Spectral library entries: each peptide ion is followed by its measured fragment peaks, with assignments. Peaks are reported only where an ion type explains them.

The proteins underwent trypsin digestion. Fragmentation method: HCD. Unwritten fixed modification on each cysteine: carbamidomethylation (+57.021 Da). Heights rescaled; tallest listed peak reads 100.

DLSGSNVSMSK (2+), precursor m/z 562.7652
129.10 : 18 [y1-H2O];
147.11 : 7 [y1];
201.12 : 100 [a2];
229.12 : 11 [b2];
234.14 : 10 [y2];
452.22 : 10 [y4];
551.29 : 5 [y5];
665.33 : 6 [y6];
809.38 : 10 [y8];
896.41 : 34 [y9]
Reliability: confident, 99%

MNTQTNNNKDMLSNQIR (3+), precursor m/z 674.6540
158.09 : 14 [y1-NH3];
175.12 : 36 [y1];
229.06 : 25 [b2-NH3];
230.11 : 17 [internal TQ];
246.09 : 44 [b2];
347.13 : 18 [b3];
530.30 : 34 [y4];
617.34 : 100 [y5];
666.83 : 13 [y11++];
723.86 : 17 [y12++];
730.42 : 39 [y6];
774.38 : 30 [y13++];
829.90 : 16 [y14-NH3++];
861.46 : 41 [y7];
976.48 : 85 [y8]
Reliability: confident, 99%

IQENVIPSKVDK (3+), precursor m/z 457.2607
242.15 : 21 [b2];
313.19 : 23 [internal PSK];
337.20 : 18 [y6++];
343.16 : 14 [internal ENV];
361.21 : 18 [y3];
412.26 : 13 [internal PSKV];
485.24 : 23 [b4];
489.30 : 12 [y4];
527.28 : 21 [internal PSKVD];
584.30 : 18 [b5];
673.39 : 100 [y6]
Reliability: confident, 99%

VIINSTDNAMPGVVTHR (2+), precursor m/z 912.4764
185.17 : 26 [a2];
213.16 : 36 [b2];
413.22 : 24 [y3];
765.44 : 100 [y7];
896.48 : 33 [y8];
967.51 : 24 [y9];
1081.58 : 20 [y10];
1196.58 : 21 [y11];
1297.65 : 20 [y12];
1384.67 : 32 [y13]
Reliability: confident, 99%

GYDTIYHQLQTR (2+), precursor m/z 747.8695
175.12 : 14 [y1];
193.10 : 34 [a2];
217.08 : 10 [internal DT];
221.09 : 18 [b2];
336.12 : 16 [b3];
391.72 : 19 [y6++];
404.23 : 7 [y3];
419.15 : 23 [b4-H2O];
429.19 : 10 [internal YHQ];
437.17 : 30 [b4];
473.25 : 12 [y7++];
517.31 : 16 [y4];
532.24 : 10 [b5-H2O];
645.37 : 49 [y5];
782.43 : 59 [y6];
928.47 : 8 [y7-NH3];
945.49 : 100 [y7];
1058.57 : 20 [y8];
1274.65 : 15 [y10]
Reliability: confident, 99%

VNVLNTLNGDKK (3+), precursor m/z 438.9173
147.11 : 29 [y1];
172.07 : 15 [internal NG];
185.17 : 32 [internal VL-CO];
186.12 : 98 [a2];
188.10 : 10 [internal NT-CO];
197.09 : 28 [b2-NH3];
198.09 : 9 [internal NT-H2O];
213.16 : 11 [internal VL];
214.12 : 100 [b2];
216.10 : 17 [internal NT];
228.13 : 14 [internal LN];
257.20 : 15 [y2-H2O];
275.21 : 49 [y2];
313.19 : 25 [b3];
327.20 : 16 [internal NVL];
390.23 : 10 [y3];
447.26 : 23 [y4];
544.27 : 20 [y5-NH3];
561.30 : 59 [y5];
674.38 : 28 [y6];
775.43 : 27 [y7];
872.45 : 16 [y8-NH3];
889.47 : 43 [y8];
1002.55 : 36 [y9]
Reliability: confident, 99%